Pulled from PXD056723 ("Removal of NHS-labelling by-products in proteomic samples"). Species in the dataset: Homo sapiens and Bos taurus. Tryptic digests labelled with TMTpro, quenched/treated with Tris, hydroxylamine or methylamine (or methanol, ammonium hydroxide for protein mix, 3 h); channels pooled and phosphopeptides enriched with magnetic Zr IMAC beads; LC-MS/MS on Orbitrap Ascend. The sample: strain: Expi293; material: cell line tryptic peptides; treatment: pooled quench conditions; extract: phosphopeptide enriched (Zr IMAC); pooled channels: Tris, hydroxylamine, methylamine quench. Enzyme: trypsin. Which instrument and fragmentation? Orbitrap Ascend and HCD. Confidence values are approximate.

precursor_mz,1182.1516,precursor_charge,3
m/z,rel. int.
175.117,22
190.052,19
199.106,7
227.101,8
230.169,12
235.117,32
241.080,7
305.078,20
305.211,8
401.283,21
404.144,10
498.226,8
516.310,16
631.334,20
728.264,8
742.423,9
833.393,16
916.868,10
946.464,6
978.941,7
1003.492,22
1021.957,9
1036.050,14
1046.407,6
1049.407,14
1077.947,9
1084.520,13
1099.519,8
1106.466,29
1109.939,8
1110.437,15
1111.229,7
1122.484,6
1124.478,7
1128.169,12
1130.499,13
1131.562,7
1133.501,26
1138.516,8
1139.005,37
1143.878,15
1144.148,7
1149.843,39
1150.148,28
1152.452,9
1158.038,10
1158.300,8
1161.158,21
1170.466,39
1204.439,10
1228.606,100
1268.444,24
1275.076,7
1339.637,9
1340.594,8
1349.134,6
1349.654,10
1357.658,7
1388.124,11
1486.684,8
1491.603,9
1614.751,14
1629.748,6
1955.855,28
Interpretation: [+42.0106]-M[+15.9949]DVAES[+79.9663]PERDPHSPEDEEQPQGLSDDDILR
Conf.: 0.98
Next best: nothing close
Elemental formula: C141H219N40O63PS; Calculated mass: 3543.4621 Da; Share of listed intensity explained: 59%; Backbone bonds with an ion: 16 of 29; Measured neutral mass: 3543.433 Da
Peak identities: 175.117 y1 | 190.052 b1 | 199.106 int(PE-CO) | 227.101 int(PE) | 235.117 int(PH) | 241.080 b2-CH4SO | 305.078 b2 | 401.283 y3 | 404.144 b3 | 498.226 int(PERD) | 516.310 y4 | 631.334 y5 | 728.264 int(PEDEEQ) | 833.393 y7 | 916.868 b16-H3PO4^2 | 946.464 y8 | 1003.492 y9 | 1021.957 y18^2 | 1109.939 b19-H3PO4^2 | 1110.437 b19-H3PO4^2 13C | 1130.499 y20-NH3^2 | 1131.562 y10 | 1139.005 y20^2 | 1170.466 b10-H3PO4 | 1204.439 b10-CH4SO | 1228.606 y11 | 1268.444 b10 | 1339.637 y12-NH3 | 1491.603 b13-H3PO4 | 1614.751 y14 | 1955.855 y17